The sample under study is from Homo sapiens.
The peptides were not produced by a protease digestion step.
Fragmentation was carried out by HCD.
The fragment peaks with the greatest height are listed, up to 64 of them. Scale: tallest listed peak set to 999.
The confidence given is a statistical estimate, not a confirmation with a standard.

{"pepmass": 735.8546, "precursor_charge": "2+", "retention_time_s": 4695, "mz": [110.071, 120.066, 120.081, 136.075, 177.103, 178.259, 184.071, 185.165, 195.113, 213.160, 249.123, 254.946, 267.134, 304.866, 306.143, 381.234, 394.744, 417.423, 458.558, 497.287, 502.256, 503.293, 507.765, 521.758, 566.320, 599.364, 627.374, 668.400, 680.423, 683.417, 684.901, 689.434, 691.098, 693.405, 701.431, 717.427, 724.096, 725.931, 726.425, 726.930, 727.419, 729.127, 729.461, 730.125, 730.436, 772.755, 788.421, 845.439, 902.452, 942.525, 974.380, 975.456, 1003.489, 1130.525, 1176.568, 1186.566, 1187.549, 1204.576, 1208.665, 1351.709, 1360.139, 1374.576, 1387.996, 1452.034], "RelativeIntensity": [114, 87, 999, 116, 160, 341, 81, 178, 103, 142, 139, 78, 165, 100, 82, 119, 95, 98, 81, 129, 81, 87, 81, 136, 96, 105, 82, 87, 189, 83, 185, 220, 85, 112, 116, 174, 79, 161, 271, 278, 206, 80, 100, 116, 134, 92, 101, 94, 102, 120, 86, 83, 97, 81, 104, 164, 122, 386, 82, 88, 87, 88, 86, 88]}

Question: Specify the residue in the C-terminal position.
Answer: Threonine (T)

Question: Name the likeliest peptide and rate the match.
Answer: LVFHSFGGGTGSGFT
Reliability: 99%

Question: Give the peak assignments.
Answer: imm H 110.071, y_1 120.066, imm F 120.081, a_2 185.165, b_2 213.160, y_2-H2O 249.123, y_2 267.134, y_3-H2O 306.143, b_4 497.287, b_10²⁺ 502.256, b_11-H2O²⁺ 521.758, b_7 788.421, b_8 845.439, b_9 902.452, b_10 1003.489, b_13-H2O 1186.566, b_13 1204.576